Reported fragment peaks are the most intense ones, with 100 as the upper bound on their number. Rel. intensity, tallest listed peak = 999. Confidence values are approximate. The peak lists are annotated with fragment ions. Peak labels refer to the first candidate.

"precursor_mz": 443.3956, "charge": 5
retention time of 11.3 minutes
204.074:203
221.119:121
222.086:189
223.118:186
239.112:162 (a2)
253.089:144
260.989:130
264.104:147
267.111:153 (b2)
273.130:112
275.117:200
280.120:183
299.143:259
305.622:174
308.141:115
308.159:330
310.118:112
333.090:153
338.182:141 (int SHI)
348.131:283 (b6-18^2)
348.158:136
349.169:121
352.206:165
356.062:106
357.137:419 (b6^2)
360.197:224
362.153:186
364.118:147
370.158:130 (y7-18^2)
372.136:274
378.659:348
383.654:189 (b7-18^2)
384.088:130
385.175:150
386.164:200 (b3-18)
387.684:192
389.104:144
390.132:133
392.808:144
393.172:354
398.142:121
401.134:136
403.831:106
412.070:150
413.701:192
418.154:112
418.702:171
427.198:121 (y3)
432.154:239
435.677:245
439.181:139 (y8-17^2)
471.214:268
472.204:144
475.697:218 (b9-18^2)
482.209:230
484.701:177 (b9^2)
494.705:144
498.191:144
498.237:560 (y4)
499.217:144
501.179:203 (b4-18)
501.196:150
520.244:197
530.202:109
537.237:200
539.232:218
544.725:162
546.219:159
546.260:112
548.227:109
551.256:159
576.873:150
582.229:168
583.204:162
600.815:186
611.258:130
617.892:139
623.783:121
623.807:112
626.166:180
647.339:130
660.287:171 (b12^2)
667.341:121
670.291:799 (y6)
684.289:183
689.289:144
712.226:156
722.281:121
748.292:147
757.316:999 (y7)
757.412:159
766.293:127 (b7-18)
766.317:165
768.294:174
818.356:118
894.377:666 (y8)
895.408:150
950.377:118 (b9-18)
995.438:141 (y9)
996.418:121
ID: EHHDHGAPSHITHSGDAHDR (confidence 90%)
Theoretical neutral mass: 2211.9543 Da | Error: -5.7 ppm | Explained intensity: 32% | Source protein: Host cell attachment protein (CCNA_02604, A0A0H3CAZ2) | Location: 41-60 | Protein's organism: Caulobacter vibrioides | Precursor neutral mass: 2211.942 Da | Order not fixed by the main ion series: E1-H2, H3-G6, A7-S9, H10-I11, G15-D16, H18-R20

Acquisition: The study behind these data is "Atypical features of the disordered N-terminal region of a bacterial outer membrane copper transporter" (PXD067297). Taxon: Caulobacter vibrioides NA1000. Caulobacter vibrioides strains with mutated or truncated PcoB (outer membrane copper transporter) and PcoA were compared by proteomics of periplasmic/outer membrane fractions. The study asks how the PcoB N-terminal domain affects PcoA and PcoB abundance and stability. Recorded for this sample: strain: NA1000; medium: PYE. The sample was digested using trypsin. Which instrument? timsTOF Pro.